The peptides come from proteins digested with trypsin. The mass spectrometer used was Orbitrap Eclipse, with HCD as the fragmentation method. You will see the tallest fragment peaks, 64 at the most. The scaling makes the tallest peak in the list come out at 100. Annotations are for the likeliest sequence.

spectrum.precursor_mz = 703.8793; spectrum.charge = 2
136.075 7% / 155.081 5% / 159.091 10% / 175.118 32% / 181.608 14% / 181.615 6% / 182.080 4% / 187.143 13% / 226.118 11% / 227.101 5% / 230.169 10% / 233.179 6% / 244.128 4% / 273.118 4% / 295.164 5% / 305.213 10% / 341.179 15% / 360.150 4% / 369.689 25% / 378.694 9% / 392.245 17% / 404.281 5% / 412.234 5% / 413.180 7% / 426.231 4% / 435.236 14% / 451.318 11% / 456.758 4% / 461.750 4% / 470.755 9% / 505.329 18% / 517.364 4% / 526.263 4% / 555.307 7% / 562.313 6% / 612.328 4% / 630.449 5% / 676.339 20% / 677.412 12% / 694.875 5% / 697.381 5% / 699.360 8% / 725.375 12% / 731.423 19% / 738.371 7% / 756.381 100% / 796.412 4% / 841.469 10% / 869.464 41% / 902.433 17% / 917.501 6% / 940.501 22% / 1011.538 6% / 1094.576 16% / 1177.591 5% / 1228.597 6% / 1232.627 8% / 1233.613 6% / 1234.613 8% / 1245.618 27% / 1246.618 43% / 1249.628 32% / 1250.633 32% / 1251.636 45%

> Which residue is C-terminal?
It is arginine (R).

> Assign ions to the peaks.
Imm-W: 159.091
y1: 175.118
y2-17: 273.118
cleaved tag: 305.213
y3-17: 360.150
b1: 392.245
b2: 505.329
y5: 676.339
precursor-18^2+: 694.875
b4: 731.423
y7: 902.433
b5: 917.501

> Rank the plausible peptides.
(+304.21)-SLPEWLSDR, probability 99%

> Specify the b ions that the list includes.
b1, b2, b4 and b5.

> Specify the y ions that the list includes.
y1, y5 and y7.